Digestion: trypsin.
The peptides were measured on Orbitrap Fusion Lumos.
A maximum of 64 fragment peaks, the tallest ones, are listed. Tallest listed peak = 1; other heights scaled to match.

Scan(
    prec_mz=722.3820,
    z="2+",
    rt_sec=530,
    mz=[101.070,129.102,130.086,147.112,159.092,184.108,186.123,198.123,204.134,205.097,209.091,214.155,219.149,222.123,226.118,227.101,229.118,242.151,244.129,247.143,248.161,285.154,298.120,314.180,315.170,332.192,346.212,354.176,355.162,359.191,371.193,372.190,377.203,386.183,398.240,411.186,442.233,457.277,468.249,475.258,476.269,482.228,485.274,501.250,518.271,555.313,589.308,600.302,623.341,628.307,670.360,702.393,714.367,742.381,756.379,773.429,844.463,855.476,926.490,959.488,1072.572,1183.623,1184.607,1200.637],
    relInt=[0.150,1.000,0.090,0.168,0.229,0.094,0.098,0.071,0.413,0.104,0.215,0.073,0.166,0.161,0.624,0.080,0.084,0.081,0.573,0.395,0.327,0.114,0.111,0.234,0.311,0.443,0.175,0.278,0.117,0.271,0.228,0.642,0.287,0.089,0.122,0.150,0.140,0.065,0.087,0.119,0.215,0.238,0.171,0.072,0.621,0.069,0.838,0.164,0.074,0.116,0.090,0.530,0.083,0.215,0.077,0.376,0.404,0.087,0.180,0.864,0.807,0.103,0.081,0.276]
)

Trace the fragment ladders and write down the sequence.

From precursor m/z 722.3820 and charge 2+, the neutral mass comes to 1442.749 Da.

Reading the y ions from the C-terminus, with water plus a proton (19.018) as the start:
y1 147.112: +128.094 = K
y2 204.134: +57.022 = G
y3 332.192: +128.058 = Q
y4 518.271: +186.079 = W
y5 589.308: +71.037 = A
y6 702.393: +113.085 = L/I
y7 773.429: +71.036 = A
y8 844.463: +71.034 = A
y9 959.488: +115.025 = D
y10 1072.572: +113.084 = L/I
y11 1200.637: +128.065 = Q
Remainder from the last y ion to MH+: 243.12 = a mass that would fit D + K, or G + W, or R + S

b ladder from the N-terminus, baseline proton = 1.007:
b2 244.129: +243.122 = a mass that would fit D + K, or R + S
b3 372.190: +128.061 = Q
b4 485.274: +113.084 = L/I
b5 600.302: +115.028 = D
b(n) 926.490: +326.188 = a stretch that the mass alone does not identify

Putting the steps together: [243.122 Da]QLDAALAWQGK. This is not a full sequence. Read L as L or I.

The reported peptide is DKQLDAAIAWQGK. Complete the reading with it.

Gap 243.122 -> DK (243.122)
Whole peptide: calculated 1442.752 Da, measured 1442.749.

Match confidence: 0.99
Fragment matches: 129.102 is y1-H2O, 959.488 is y9, 589.308 is y5, 1072.572 is y10, 372.190 is b3, 226.118 is b2-H2O, 518.271 is y4, 244.129 is b2, 702.393 is y6, 332.192 is y3, 204.134 is y2, 844.463 is y8, 773.429 is y7, 354.176 is b3-H2O, 1200.637 is y11, 314.180 is y3-H2O, 159.092 is Imm-W, 371.193 is LDAA internal, 926.490 is b9, 485.274 is b4, 147.112 is y1, 600.302 is b5, 101.070 is Imm-Q, 355.162 is b3-NH3, 186.123 is y2-H2O, 130.086 is y1-NH3, 386.183 is AWQ internal, 468.249 is b4-NH3, 229.118 is LD internal, 242.151 is QL internal, 227.101 is b2-NH3, 214.155 is QL-CO internal, 501.250 is y4-NH3, 457.277 is a4